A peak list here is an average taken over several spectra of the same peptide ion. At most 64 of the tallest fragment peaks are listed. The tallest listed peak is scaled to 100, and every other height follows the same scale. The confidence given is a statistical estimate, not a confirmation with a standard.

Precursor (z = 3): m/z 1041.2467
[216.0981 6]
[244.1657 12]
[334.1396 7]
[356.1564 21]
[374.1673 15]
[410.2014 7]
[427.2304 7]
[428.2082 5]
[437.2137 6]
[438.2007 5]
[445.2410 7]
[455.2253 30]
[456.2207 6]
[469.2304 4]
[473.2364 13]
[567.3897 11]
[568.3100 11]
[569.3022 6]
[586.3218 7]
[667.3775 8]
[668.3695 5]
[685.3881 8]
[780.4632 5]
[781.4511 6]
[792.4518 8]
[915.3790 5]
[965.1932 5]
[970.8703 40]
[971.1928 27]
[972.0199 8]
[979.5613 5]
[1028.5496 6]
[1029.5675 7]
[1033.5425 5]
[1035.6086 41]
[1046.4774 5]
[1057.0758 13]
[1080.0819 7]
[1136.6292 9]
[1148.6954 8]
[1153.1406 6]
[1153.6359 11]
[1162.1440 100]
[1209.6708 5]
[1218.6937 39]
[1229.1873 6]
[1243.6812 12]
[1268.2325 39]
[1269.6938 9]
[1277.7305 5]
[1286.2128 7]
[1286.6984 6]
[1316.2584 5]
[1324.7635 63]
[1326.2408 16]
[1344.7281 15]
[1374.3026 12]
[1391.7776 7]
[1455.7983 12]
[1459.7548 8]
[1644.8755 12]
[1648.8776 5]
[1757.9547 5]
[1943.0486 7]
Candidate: GTN(deam)TVIVLPIGIGQLGKDTPINWTTKVER, 0.99
PTMs: deamidation on N3 | Chemical formula: C140H233N37O43 | Share of listed intensity explained: 46% | Backbone bonds with an ion: 13 of 28 | From protein: Probable L,D-transpeptidase YbiS (ybiS, P0AAX8) | Protein's organism: Escherichia coli | Residues the ladder does not order: G1-T4, P9-I10, G11-I12, G13-Q14, G16-K17, P20-I21, N22-R29
What each peak is:
1033.5425	y8
1243.6812	y10
1344.7281	y11
1459.7548	y12
1644.8755	y14
1757.9547	y15
1943.0486	y17
972.0199	y17^2+
1057.0758	y19^2+
1162.1440	y21^2+
1218.6937	y22^2+
1268.2325	y23^2+
1324.7635	y24^2+
1374.3026	y25^2+
1153.1406	y21-H2O^2+
1153.6359	y21-NH3^2+
1209.6708	y22-H2O^2+
1316.2584	y24-NH3^2+
668.3695	b7-H2O
781.4511	b8-H2O
979.5613	b20-H2O^2+

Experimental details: In terms of species, the sample is from Escherichia coli. MS/MS fragmentation: HCD.